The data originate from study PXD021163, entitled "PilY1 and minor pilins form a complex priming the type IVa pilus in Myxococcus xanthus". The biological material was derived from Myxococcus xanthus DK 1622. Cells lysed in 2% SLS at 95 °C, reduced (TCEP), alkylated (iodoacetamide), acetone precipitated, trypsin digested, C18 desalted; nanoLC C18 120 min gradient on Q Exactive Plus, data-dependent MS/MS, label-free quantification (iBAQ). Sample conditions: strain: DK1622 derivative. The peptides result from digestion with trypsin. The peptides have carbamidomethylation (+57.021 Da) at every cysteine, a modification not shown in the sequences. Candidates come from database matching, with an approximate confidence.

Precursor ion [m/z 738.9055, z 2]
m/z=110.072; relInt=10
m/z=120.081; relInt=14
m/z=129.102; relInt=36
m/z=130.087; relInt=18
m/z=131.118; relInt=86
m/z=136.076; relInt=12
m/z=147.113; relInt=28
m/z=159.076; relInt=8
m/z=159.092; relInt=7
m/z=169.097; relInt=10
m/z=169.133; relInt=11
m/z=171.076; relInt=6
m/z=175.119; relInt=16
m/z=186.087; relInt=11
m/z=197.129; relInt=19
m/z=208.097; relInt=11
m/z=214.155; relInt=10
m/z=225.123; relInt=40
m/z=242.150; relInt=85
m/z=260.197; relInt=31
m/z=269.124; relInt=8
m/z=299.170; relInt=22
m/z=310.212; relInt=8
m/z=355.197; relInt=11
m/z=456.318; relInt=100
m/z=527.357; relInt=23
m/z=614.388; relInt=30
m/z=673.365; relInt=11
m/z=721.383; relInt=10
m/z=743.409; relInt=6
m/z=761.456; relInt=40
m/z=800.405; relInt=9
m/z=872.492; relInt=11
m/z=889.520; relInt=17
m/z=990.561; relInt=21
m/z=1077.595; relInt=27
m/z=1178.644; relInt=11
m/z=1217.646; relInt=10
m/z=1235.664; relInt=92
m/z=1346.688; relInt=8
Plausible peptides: {"LQGTSTQFSAPVLK": 0.99}
Modifications: none | Formula: C66H109N17O21 | Calculated mass: 1475.7984 Da | Precursor mass error: -1.3 ppm | Share of listed intensity explained: 81% | Bonds covered: 11 of 13 | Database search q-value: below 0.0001 | Source protein: Alpha-2-macroglobulin (MXAN_2417, Q1D9N6) | Order taken from the database: L1-Q2, P11-V12
Identified fragments: y1 +K 147.113, y2 +L 260.197, y4 +PV 456.318, y5 +A 527.357, y6 +S 614.388, y7 +F 761.456, y8 +Q 889.520, y9 +T 990.561, y10 +S 1077.595, y11 +T 1178.644, y12 +G 1235.664, b2 +LQ 242.150, b3 +G 299.170, y1-H2O 129.102, y1-NH3 130.087, y8-NH3 872.492, y12-H2O 1217.646, y13-NH3 1346.688, y13-H2O++ 673.365, b2-NH3 225.123, a2 214.155, int. GT 159.076, int. AP 169.097, int. PV-CO 169.133, int. QG 186.087, int. PV 197.129, int. PVL 310.212, int. SAPV 355.197, immonium F 120.081